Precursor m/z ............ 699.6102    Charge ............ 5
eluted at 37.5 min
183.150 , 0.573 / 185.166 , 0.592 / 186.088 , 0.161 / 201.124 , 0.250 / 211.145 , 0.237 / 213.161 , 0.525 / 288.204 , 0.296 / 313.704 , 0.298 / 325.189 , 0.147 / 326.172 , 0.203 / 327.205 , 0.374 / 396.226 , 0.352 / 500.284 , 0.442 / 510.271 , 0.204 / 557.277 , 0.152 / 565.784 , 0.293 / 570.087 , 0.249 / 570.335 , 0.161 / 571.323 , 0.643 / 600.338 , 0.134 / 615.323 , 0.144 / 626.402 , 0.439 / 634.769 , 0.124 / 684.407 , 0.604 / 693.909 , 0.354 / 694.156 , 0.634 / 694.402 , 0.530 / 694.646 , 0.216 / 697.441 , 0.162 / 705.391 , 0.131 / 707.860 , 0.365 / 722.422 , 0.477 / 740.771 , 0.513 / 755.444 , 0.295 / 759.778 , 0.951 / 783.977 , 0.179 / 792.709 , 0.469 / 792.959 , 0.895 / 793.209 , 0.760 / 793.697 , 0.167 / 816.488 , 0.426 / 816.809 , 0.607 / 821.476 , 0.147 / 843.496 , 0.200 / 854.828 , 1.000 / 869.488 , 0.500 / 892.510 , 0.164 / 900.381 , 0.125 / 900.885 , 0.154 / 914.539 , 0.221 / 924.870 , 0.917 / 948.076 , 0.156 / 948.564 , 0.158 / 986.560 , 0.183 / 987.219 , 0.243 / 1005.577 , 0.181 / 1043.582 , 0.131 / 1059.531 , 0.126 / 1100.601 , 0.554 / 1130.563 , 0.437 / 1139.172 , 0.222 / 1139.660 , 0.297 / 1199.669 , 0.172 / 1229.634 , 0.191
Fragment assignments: 854.828: y24 3+; 759.778: y21 3+; 924.870: y26 3+; 185.166: a2; 213.161: b2; 740.771: y20 3+; 722.422: b7; 626.402: y6; 816.488: y23 3+; 327.205: b3; 396.226: internal PLGQ; 313.704: y6 2+; 1139.172: y21 2+; 914.539: b9-H2O; 326.172: internal PID; 986.560: y28 3+; 1005.577: y18 2+; 783.977: y14 2+; 1199.669: b12-H2O; 892.510: y25 3+; 697.441: y7; 948.076: y17 2+; 325.189: internal LNP; 705.391: b7-NH3
Sequence: VLNPLGQPIDGLGPLDAKEFRPVELKAPGIIAR
Posterior probability: 90%
Mods: none; Formula: C160H265N43O44; Share of listed intensity explained: 40%; Cleavages seen: 14 of 32; Stretches of unproven order: V1-L2, P4-L5, G6-Q7, G11-L12, P14-L15, A17-E19, F20-K26, P28-R33
Likely also present: GNDQVRFELAVNALAPDLR (3+), giving 288.204: y2; 500.284: y4; 571.323: y5; 684.407: y6; 755.444: y7; 869.488: y8; 1059.531: b9; 1130.563: b10; 1229.634: b11

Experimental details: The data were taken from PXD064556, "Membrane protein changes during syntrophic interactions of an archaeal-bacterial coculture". Organisms in this study: Nitratidesulfovibrio vulgaris str. Hildenborough and Methanococcus maripaludis S2. The study examines how membrane proteins change when the methanogenic archaeon Methanococcus maripaludis grows in syntrophic coculture with the bacterium Desulfovibrio vulgaris. Monocultures of each partner and cocultures were grown anaerobically in CCMA medium to stationary phase, in 5 biological replicates each, and analysed by label-free proteomics. Recorded for this sample: material: whole cells; medium: CCMA medium, anaerobic, 37 °C; time: stationary phase. Protein cleavage by trypsin. Instrument and fragmentation method: Orbitrap Exploris 480, HCD.